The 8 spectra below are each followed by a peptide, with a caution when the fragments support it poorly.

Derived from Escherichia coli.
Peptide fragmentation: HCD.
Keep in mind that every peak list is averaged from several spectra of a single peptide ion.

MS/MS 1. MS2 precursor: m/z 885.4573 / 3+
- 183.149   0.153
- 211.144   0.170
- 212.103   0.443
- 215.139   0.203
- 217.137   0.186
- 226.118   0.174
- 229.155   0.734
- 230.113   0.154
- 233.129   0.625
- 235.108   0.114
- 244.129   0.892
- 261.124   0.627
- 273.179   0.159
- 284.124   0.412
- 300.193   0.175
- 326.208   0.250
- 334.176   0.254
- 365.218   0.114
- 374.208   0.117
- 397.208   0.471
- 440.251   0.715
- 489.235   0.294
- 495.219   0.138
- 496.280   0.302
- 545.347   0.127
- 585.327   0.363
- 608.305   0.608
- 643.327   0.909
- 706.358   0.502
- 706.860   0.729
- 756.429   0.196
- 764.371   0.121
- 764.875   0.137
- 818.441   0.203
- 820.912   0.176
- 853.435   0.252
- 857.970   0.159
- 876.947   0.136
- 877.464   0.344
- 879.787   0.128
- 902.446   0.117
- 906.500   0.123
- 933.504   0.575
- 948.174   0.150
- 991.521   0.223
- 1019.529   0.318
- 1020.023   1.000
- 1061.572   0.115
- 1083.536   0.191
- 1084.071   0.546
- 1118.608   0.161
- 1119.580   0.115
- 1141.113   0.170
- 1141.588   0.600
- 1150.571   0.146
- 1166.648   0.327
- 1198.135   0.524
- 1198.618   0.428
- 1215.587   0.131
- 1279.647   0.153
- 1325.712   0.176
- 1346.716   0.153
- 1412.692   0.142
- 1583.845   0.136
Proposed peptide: PYLDKGDIIIDGGNTFFQDTIRR (good)
Calculated mass: 2653.3500 Da
Protein: 6-phosphogluconate dehydrogenase, decarboxylating (gnd, P00350)
Protein's organism: Escherichia coli
Assignments:
545.347,y4
273.179,y4 2+
706.358,y12 2+
876.947,y15 2+
933.504,y16 2+
1019.529,y18 2+
1083.536,y19 2+
1141.113,y20 2+
261.124,b2
374.208,b3
489.235,b4
902.446,b8
643.327,y5-NH3
1279.647,y10-H2O
233.129,a2
879.787,p-NH3 3+
706.860,y12 2+ 13C

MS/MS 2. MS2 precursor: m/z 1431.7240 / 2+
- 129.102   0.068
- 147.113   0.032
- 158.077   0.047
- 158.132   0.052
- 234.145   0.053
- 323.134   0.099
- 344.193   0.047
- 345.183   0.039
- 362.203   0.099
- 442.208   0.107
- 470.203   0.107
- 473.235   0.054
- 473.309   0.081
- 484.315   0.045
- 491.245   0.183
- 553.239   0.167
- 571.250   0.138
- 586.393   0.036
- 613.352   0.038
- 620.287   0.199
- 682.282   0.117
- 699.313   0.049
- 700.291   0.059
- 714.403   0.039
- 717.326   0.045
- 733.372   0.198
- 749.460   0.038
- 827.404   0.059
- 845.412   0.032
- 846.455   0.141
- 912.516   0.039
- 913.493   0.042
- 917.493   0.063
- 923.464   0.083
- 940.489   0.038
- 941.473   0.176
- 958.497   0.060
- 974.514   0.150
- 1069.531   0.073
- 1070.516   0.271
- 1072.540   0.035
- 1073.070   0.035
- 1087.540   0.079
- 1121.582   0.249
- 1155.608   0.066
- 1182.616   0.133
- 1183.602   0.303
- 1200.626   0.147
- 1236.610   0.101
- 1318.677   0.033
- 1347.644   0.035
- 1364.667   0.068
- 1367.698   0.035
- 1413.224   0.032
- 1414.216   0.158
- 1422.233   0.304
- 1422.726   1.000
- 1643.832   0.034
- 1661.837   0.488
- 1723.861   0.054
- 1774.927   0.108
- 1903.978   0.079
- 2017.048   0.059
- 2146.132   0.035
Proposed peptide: QPNFTEKLELPSLQ(deam)DFGALLEEQSK (fair); QPN(deam)FTEKLELPSLQDFGALLEEQSK (speculative)
Too few site-determining ions to place the modification firmly.
Protein: Pyruvate dehydrogenase E1 component (aceE, P0AFG8)
Protein's organism: Escherichia coli
Assignments for the first candidate:
147.113,y1
234.145,y2
362.203,y3
491.245,y4
620.287,y5
733.372,y6
846.455,y7
917.493,y8
974.514,y9
1121.582,y10
1236.610,y11
2146.132,y19
1367.698,y24 2+
717.326,b6
845.412,b7
958.497,b8
1087.540,b9
1200.626,b10
129.102,y1-H2O
344.193,y3-H2O
473.235,y4-H2O
1347.644,y12-H2O
323.134,b3-NH3
470.203,b4-NH3
571.250,b5-NH3
699.313,b6-H2O
700.291,b6-NH3
827.404,b7-H2O
940.489,b8-H2O
941.473,b8-NH3
1069.531,b9-H2O
1070.516,b9-NH3
1182.616,b10-H2O
1183.602,b10-NH3
1723.861,b15-H2O
1422.726,p-H2O 2+
484.315,int. KLEL

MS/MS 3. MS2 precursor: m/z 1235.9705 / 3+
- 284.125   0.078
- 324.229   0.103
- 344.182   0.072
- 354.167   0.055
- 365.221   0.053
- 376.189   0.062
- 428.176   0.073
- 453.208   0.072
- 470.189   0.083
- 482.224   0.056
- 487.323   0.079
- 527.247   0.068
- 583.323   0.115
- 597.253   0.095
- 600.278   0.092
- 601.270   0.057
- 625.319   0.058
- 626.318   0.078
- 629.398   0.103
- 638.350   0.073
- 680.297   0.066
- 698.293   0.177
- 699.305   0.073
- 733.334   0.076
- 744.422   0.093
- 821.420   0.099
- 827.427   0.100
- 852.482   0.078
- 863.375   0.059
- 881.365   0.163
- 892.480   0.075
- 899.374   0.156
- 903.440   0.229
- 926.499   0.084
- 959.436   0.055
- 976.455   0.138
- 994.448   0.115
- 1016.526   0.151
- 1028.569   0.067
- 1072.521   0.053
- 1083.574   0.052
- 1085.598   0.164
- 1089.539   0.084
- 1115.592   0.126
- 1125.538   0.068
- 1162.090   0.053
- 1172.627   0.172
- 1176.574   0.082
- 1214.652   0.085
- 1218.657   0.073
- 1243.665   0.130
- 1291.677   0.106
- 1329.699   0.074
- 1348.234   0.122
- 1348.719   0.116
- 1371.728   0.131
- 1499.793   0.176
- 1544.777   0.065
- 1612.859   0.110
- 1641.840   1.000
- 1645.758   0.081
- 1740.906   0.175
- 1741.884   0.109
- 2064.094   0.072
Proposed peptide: Q(pyro)LEQDTNSILFIDEIHTIIGAGAASGGQVDAANLIK (good)
Calculated mass: 3704.8897 Da
Protein: ATP-dependent Clp protease ATP-binding subunit ClpA (clpA, P0ABH9)
Protein's organism: Escherichia coli
Assignments:
487.323,y4
629.398,y6
744.422,y7
1028.569,y10
1085.598,y11
1172.627,y12
1243.665,y13
1371.728,y15
1499.793,y17
1612.859,y18
354.167,b3
482.224,b4
597.253,b5
698.293,b6
899.374,b8
1125.538,b10
680.297,b6-H2O
881.365,b8-H2O
994.448,b9-H2O
376.189,int. FID
699.305,b6 13C

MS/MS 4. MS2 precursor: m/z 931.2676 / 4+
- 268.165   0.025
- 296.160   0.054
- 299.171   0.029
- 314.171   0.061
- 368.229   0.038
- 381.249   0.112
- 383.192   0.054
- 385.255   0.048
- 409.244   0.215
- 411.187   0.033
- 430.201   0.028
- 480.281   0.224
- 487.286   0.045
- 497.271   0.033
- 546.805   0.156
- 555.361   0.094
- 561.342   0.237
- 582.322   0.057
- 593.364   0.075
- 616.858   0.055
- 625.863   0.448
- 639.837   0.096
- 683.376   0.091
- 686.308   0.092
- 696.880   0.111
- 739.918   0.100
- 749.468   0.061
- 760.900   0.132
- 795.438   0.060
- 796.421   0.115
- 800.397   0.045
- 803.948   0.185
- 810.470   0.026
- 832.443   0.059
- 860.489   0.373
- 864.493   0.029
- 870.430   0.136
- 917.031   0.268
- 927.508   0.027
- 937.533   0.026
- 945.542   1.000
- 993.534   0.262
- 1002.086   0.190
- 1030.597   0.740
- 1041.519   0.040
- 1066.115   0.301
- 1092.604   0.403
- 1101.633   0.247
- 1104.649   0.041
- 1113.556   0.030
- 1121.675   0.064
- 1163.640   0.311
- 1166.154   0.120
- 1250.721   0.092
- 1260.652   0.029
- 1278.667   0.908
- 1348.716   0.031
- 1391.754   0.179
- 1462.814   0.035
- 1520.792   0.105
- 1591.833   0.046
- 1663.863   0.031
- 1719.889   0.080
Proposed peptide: Q(pyro)IALALRDEVADLEAAGIGIIQIDEPALREGLPLR (firm)
Calculated mass: 3721.0414 Da
Protein: 5-methyltetrahydropteroyltriglutamate--homocysteine methyltransferase (metE, P25665)
Protein's organism: Escherichia coli
Assignments:
385.255,y3
555.361,y5
1121.675,y10
561.342,y10 2+
1250.721,y11
625.863,y11 2+
683.376,y12 2+
739.918,y13 2+
803.948,y14 2+
860.489,y15 2+
917.031,y16 2+
945.542,y17 2+
1002.086,y18 2+
1030.597,y19 2+
1066.115,y20 2+
1101.633,y21 2+
1166.154,y22 2+
296.160,b3
409.244,b4
480.281,b5
593.364,b6
749.468,b7
864.493,b8
993.534,b9
497.271,b9 2+
1092.604,b10
546.805,b10 2+
1163.640,b11
582.322,b11 2+
1278.667,b12
639.837,b12 2+
1391.754,b13
1520.792,b14
760.900,b14 2+
1591.833,b15
796.421,b15 2+
1719.889,b17
368.229,y3-NH3
1104.649,y10-NH3
616.858,y11-H2O 2+
1348.716,y12-NH3
795.438,y14-NH3 2+
1260.652,b12-H2O
268.165,a3
381.249,a4
299.171,int. AGIG
314.171,int. LEA

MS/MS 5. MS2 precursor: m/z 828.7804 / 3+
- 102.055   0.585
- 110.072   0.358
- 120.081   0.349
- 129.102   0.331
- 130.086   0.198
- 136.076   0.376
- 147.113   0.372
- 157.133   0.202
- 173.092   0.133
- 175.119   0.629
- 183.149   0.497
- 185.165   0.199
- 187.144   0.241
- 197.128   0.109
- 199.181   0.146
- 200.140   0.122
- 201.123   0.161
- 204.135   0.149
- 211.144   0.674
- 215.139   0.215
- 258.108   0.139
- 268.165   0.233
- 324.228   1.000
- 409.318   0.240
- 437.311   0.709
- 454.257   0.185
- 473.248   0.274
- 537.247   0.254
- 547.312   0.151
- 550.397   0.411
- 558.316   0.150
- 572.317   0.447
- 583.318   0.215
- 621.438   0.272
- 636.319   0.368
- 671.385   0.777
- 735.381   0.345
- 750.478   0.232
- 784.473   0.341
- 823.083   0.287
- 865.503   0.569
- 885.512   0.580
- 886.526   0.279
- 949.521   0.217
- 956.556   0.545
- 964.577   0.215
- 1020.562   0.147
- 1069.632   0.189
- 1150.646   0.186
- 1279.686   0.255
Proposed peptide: PLLIIAEDVEGEALATLVVN(deam)TM(ox)R (firm)
Calculated mass: 2483.3193 Da
Protein: Chaperonin GroEL (groEL, P0A6F5)
Protein's organism: Escherichia coli
Assignments:
175.119,y1
211.144,b2
324.228,b3
437.311,b4
550.397,b5
621.438,b6
750.478,b7
865.503,b8
964.577,b9
1150.646,b11
1279.686,b12
183.149,a2
409.318,a4
258.108,int. GEA
102.055,Imm-E

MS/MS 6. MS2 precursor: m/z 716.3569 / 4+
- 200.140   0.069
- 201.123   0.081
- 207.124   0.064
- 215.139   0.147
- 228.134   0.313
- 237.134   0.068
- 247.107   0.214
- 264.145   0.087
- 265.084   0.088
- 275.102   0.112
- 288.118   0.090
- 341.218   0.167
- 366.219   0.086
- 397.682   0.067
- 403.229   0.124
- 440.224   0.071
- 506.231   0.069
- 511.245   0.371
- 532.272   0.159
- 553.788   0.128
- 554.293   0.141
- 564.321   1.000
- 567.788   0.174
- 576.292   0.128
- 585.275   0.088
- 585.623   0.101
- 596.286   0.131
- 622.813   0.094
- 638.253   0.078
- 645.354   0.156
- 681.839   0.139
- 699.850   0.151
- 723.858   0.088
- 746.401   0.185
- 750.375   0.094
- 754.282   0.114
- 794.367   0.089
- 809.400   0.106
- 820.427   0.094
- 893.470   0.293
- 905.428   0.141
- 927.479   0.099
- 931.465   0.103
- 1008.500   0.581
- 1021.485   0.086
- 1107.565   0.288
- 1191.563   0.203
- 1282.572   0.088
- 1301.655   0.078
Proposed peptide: Q(pyro)YEPHRIN(deam)IIDTPGHVDFTIEVER (firm)
Calculated mass: 2861.3984 Da
Protein: Elongation factor G (fusA, P0A6M8)
Protein's organism: Escherichia coli
Assignments:
403.229,y3
532.272,y4
645.354,y5
746.401,y6
893.470,y7
1008.500,y8
1107.565,y9
554.293,y9 2+
622.813,y10 2+
1301.655,y11
699.850,y12 2+
750.375,y13 2+
820.427,y21 3+
275.102,b2
638.253,b5
794.367,b6
397.682,b6 2+
723.858,b12-H2O 2+
247.107,a2
215.139,int. TI
237.134,int. HV
506.231,int. PGHVD

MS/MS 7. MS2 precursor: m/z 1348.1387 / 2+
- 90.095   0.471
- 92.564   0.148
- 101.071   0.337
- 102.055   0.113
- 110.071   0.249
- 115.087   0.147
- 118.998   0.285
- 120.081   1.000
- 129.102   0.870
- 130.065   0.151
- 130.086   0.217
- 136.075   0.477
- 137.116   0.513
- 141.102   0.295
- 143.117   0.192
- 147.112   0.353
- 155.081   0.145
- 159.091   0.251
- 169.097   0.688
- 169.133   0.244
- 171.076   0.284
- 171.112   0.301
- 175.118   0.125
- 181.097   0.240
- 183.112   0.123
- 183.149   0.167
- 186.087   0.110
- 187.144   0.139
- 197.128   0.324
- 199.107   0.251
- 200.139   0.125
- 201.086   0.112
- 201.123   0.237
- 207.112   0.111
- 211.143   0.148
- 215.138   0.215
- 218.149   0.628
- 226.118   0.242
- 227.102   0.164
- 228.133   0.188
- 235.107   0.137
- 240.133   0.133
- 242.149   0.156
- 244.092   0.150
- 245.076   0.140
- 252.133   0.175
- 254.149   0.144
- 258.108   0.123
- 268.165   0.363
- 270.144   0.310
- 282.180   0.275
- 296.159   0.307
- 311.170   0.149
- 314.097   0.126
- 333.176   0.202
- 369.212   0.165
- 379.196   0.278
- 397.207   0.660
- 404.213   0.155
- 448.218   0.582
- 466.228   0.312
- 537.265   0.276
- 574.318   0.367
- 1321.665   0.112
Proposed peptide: Q(pyro)AITSAGTGCMAALDAERYLDGLADAK (good)
Calculated mass: 2694.2629 Da
Protein: Thioredoxin reductase (trxB, P0A9P4)
Protein's organism: Escherichia coli
Assignments:
147.112,y1
218.149,y2
333.176,y3
404.213,y4
574.318,y6
1321.665,y12
296.159,b3
397.207,b4
129.102,y1-H2O
130.086,y1-NH3
200.139,y2-H2O
201.123,y2-NH3
379.196,b4-H2O
466.228,b5-H2O
537.265,b6-H2O
155.081,a2
268.165,a3
369.212,a4
242.149,int. GLA
258.108,int. ADA
102.055,Imm-E
136.075,Imm-Y

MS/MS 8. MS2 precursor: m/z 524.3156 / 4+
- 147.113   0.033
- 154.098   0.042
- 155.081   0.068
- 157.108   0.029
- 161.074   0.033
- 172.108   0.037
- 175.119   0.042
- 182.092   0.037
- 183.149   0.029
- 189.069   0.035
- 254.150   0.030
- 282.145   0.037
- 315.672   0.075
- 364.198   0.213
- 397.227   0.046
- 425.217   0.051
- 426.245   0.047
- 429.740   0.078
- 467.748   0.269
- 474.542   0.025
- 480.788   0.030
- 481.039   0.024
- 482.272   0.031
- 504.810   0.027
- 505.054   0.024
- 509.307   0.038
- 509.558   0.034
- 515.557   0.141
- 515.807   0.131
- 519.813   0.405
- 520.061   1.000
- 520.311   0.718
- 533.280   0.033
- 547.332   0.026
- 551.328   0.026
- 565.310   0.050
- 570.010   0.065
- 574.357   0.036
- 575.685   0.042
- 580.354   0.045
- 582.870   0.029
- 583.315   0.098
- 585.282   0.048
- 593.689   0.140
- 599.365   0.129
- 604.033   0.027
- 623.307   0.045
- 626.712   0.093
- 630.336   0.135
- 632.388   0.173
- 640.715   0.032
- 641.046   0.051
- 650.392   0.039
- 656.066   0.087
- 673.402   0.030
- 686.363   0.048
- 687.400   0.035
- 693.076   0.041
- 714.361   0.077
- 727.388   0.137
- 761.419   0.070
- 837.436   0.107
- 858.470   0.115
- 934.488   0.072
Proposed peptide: QAVAYRQISLLLRRPPGR (good)
Calculated mass: 2093.2334 Da
Protein: ATP synthase subunit alpha (atpA, P0ABB0)
Protein's organism: Escherichia coli
Assignments:
175.119,y1
426.245,y4
582.870,y10 2+
575.685,y14 3+
599.365,y15 3+
632.388,y16 3+
474.542,y16 4+
656.066,y17 3+
640.715,b17 3+
157.108,y1-H2O
574.357,y10-NH3 2+
182.092,b2-H2O
282.145,b3-NH3
172.108,a2
519.813,p-H2O 4+
520.061,p-NH3 4+
520.311,p-NH3 4+ 13C
641.046,b17 3+ 13C